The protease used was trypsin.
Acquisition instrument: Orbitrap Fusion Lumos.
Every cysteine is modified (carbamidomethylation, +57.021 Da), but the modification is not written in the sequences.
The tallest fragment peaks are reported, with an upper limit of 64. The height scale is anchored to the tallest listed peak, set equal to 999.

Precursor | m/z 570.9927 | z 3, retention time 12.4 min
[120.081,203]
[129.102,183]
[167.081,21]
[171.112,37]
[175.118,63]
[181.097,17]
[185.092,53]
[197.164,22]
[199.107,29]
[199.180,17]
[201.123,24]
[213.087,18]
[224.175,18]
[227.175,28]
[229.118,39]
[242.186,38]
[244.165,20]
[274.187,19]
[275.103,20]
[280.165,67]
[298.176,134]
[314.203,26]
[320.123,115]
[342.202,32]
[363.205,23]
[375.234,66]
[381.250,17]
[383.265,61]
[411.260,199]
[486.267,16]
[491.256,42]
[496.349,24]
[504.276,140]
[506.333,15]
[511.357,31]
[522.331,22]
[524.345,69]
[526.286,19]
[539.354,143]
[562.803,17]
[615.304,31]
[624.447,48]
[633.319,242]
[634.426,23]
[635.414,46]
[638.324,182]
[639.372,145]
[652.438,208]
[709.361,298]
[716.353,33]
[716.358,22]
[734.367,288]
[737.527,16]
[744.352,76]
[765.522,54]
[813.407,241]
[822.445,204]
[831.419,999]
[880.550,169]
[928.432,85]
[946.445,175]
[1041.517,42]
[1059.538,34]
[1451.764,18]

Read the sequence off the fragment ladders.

With a charge of 3+, the precursor at m/z 570.9927 amounts to 1709.956 Da as a neutral molecule.

y ions in order from the C-terminus, measured from water plus a proton (19.018):
y1 175.118: +156.100 = R
y2 274.187: +99.069 = V
y3 375.234: +101.047 = T
y4 504.276: +129.042 = E
y5 633.319: +129.043 = E
y6 734.367: +101.048 = T
y7 831.419: +97.052 = P
y8 946.445: +115.026 = D
y9 1059.538: +113.093 = L/I
Whole peptide (MH+) minus the last y ion: 651.43 = a gap, left open

Reading from the N-terminal end, the b series starts at a proton (1.007):
b2 242.186: +241.179 = maybe K + L/I; order not shown
b(n) 539.354: +297.168 = a gap, left open
b(n) 652.438: +113.084 = L/I
b(n) 765.522: +113.084 = L/I
b(n) 880.550: +115.028 = D

These steps get as far as <241.179><297.168>LLDPTEETVR, leaving the gaps open. Mass does not tell L from I, so L stands for either.

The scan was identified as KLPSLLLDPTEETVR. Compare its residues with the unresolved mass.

- KL: calculated 241.179, observed 241.179
- PSL: calculated 297.169, observed 297.168
Calculated mass 1709.956 Da; observed 1709.956 Da.

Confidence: 99%
Labelled peaks: {"167.081": "int(PS-18)", "171.112": "int(PT-28)", "175.118": "y1", "181.097": "int(PT-18)", "185.092": "int(PS)", "199.107": "int(PT)", "199.180": "int(LL-28)", "201.123": "int(SL)", "213.087": "int(DP)", "224.175": "b2-18", "227.175": "int(LL)", "229.118": "int(LD)", "242.186": "b2", "274.187": "y2", "280.165": "int(LPS-18)", "298.176": "int(LPS)", "342.202": "int(LLD)", "375.234": "y3", "383.265": "b7(2+)", "411.260": "int(LPSL)", "486.267": "y4-18", "504.276": "y4", "511.357": "a5", "522.331": "b5-17", "524.345": "int(PSLLL)", "539.354": "b5", "615.304": "y5-18", "624.447": "a6", "633.319": "y5", "634.426": "b6-18", "635.414": "b6-17", "639.372": "int(PSLLLD)", "652.438": "b6", "716.358": "y6-18", "734.367": "y6", "737.527": "a7", "765.522": "b7", "813.407": "y7-18", "831.419": "y7", "880.550": "b8", "928.432": "y8-18", "946.445": "y8", "1041.517": "y9-18", "1059.538": "y9", "1451.764": "y13-18"}